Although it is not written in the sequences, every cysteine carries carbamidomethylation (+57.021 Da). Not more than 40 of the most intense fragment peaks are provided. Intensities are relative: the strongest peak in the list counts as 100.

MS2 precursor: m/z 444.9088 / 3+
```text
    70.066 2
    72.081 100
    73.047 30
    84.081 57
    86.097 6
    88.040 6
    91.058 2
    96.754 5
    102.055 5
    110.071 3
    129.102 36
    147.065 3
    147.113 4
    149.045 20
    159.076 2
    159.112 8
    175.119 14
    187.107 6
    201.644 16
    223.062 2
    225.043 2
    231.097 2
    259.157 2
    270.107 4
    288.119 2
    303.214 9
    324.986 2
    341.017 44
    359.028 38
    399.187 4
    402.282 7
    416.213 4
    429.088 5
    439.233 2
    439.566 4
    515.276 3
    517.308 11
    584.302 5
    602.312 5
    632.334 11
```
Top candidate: KGTEVSVDDVKR
Probability correct: 99%
Precursor error: +0.1 ppm
Share of listed intensity explained: 54%
From protein: RuvB-like helicase (TRIADDRAFT_36940, B3RKS2)
Position in protein: 418-429
Precursor neutral mass: 1331.705 Da
Order taken from the database: K1-E4
Fragment assignments:
Imm-V	72.08
Imm-K-17	84.08
y(3)^2	201.64
y(1)	175.12
y(5)	632.33
y(4)	517.31
y(2)	303.21
y(3)	402.28
Imm-D	88.04
Imm-E	102.06
b(6)-18	584.30
b(6)	602.31
b(4)	416.21
b(4)-17	399.19
internal GTE-18	270.11
b(5)	515.28
prec-17^3	439.23
internal GTE	288.12
y(4)^2	259.16

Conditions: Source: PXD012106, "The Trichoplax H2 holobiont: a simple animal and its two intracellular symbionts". The sample is from Trichoplax sp. H2. The sample: material: whole animals. The digestion used trypsin. Fragmentation by HCD; spectra measured on Q Exactive.